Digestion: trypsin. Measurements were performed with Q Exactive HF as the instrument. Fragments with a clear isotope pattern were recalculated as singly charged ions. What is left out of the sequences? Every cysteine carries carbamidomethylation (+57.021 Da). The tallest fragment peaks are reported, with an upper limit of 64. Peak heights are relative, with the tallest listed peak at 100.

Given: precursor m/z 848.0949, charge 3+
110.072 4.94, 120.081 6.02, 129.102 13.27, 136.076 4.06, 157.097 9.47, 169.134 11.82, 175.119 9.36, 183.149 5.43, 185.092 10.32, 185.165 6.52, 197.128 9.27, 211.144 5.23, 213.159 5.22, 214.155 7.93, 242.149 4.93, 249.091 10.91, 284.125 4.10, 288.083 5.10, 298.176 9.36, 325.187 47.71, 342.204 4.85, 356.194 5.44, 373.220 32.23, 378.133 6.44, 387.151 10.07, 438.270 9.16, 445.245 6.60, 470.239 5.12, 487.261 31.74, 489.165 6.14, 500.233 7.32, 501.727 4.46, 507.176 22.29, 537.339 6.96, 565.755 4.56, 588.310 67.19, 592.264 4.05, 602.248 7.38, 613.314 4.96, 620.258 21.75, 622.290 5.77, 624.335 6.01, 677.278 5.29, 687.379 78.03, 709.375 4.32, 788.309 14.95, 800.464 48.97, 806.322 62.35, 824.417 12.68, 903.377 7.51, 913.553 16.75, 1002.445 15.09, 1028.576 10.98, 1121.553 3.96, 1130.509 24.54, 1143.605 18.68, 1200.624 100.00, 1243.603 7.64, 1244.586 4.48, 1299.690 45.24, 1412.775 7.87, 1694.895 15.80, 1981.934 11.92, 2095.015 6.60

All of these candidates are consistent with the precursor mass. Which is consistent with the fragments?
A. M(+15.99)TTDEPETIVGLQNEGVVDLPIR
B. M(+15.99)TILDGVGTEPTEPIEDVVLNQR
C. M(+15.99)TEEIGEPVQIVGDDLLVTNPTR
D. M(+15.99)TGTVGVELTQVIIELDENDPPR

M(+15.99)TEEIGEPVQIVGDDLLVTNPTR, candidate C. Totals of matched b and y ions: 2 for A, 2 for B, 21 for C and 2 for D.

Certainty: 99%
Matched peaks: 175.12 is y(1) | 373.22 is y(3) | 487.26 is y(4) | 588.31 is y(5) | 687.38 is y(6) | 800.46 is y(7) | 913.55 is y(8) | 1028.58 is y(9) | 1143.61 is y(10) | 1200.62 is y(11) | 1299.69 is y(12) | 1412.78 is y(13) | 249.09 is b(2) | 378.13 is b(3) | 507.18 is b(4) | 620.26 is b(5) | 677.28 is b(6) | 806.32 is b(7) | 903.38 is b(8) | 1002.45 is b(9) | 1130.51 is b(10) | 356.19 is y(3)-NH3 | 470.24 is y(4)-NH3 | 185.09 is b(2)-CH4SO | 489.17 is b(4)-H2O | 602.25 is b(5)-H2O | 788.31 is b(7)-H2O | 592.26 is a(5) | 129.10 is internal VG-CO | 157.10 is internal VG | 169.13 is internal PV-CO | 185.17 is internal IV-CO | 197.13 is internal PV | 213.16 is internal IV | 214.16 is internal QI-CO | 242.15 is internal QI | 284.13 is internal GEP | 288.08 is internal GDD | 325.19 is internal PVQ | 342.20 is internal DLL | 387.15 is internal VGDD | 438.27 is internal PVQI | 537.34 is internal PVQIV